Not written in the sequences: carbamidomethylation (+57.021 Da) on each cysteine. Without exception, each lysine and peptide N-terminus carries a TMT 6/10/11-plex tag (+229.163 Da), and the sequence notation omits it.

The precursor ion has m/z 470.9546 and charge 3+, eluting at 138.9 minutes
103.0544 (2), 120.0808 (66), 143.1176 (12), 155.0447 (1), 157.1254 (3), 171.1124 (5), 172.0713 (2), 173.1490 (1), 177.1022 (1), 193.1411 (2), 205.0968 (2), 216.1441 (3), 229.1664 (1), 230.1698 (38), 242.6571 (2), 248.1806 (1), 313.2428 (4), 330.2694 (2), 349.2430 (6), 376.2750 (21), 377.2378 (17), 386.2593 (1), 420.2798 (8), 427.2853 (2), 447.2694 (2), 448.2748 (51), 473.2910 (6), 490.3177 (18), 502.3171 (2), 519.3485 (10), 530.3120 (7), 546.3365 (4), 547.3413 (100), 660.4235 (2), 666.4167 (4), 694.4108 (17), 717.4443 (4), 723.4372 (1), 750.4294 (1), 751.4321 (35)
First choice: FAVFGLGNK
ID confidence: 0.99
Other contenders: none found
PTMs: only the fixed ones; Elemental formula: C62[13C]8H109N13[15N]2O15; Error: -1.2 ppm; Intensity explained: 93%; Cleavages seen: 7 of 8; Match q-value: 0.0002; Order not shown by the fragments: L6-G7
Interpreted peaks: [(120.08, "F immonium"), (143.12, "int. AV-CO"), (171.11, "int. AV"), (172.07, "int. GN"), (177.10, "int. FG-CO"), (205.10, "int. FG"), (230.17, "cleaved tag"), (349.24, "a(1)"), (376.28, "y(1)"), (377.24, "b(1)"), (420.28, "a(2)"), (448.27, "b(2)"), (473.29, "y(2)-NH3"), (490.32, "y(2)"), (519.35, "a(3)"), (530.31, "y(3)-NH3"), (547.34, "b(3)"), (660.42, "y(4)"), (666.42, "a(4)"), (694.41, "b(4)"), (717.44, "y(5)"), (723.44, "a(5)"), (751.43, "b(5)")]

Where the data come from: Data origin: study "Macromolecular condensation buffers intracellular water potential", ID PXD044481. organism=Mus musculus. Experimental condition: material: primary lung fibroblasts; tmt channels: control, hypoosmotic, hyperosmotic, low temperature, high temperature (duplicates) mixed in one run. Proteins were subjected to digestion with trypsin. Data were collected with HCD fragmentation on Q Exactive.